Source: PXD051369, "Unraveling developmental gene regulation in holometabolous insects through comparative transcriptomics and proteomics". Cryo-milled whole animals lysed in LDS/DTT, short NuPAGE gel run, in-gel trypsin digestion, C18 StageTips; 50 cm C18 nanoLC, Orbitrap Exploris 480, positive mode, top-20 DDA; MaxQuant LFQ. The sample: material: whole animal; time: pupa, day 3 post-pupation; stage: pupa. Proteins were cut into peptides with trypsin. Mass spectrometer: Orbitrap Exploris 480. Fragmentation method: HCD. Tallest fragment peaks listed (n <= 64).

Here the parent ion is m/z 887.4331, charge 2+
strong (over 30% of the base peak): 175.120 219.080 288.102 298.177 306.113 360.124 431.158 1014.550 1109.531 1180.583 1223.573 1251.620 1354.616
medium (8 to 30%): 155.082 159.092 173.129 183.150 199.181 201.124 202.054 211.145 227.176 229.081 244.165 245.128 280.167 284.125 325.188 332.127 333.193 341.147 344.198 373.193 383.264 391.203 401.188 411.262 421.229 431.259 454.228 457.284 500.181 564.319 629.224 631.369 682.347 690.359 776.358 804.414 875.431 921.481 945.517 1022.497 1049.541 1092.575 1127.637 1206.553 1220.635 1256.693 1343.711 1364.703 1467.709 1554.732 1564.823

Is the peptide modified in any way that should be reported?
Yes. The peptide carries the following: acetylation on the N-terminus.

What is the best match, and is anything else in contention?
[Acetyl]-ADMASEIPINIEDSVK 0.99

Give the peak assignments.
690.359 [y6]; 804.414 [y7]; 1014.550 [y9]; 1127.637 [y10]; 564.319 [y10++]; 1256.693 [y11]; 1343.711 [y12]; 229.081 [b2]; 360.124 [b3]; 431.158 [b4]; 500.181 [b5-H2O]; 629.224 [b6-H2O]; 332.127 [a3]; 325.188 [internal-PIN]; 682.347 [internal-PINIED]

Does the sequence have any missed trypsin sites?
No, none.

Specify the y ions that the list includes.
y6, y7, y9, y10, y11 and y12.

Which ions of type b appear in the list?
b2, b3 and b4.